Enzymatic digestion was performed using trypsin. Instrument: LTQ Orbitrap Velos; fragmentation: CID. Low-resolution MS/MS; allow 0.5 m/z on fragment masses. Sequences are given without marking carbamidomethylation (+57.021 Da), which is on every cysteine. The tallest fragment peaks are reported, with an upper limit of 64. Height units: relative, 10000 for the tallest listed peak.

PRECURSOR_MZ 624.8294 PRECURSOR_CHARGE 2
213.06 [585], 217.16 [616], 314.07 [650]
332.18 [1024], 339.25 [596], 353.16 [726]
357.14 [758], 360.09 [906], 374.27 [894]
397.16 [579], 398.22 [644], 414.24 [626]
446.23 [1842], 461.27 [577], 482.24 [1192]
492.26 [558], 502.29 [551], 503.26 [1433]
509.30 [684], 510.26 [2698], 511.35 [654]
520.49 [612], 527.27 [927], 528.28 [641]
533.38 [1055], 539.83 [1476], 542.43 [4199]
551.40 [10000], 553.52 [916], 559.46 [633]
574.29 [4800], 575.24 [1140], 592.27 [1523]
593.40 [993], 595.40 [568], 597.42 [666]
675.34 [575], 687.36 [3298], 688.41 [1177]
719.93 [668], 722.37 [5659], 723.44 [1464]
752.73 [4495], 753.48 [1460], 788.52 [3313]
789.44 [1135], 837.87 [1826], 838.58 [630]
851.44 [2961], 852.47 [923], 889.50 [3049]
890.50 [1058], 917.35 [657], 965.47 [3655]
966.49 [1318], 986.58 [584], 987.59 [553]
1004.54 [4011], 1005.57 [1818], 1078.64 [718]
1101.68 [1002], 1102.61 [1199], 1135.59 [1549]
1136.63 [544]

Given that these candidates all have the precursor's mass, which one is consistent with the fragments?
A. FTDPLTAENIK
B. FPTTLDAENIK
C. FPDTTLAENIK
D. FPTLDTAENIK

Select C (FPDTTLAENIK).

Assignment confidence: high
Ion assignments:
ion	m/z
y3	374.27
y4	503.26
y5	574.29
y6	687.36
y7	788.52
y8	889.50
y9	1004.54
y10	1101.68
y10²⁺	551.40
b3	360.09
b4	461.27
b6	675.34
b10	1102.61
y3-NH3	357.14
y9-H2O	986.58
y10-H2O²⁺	542.43
a2	217.16
a3	332.18
y5 iso1	575.24
y6 iso1	688.41
y7 iso1	789.44
y8 iso1	890.50
y9 iso1	1005.57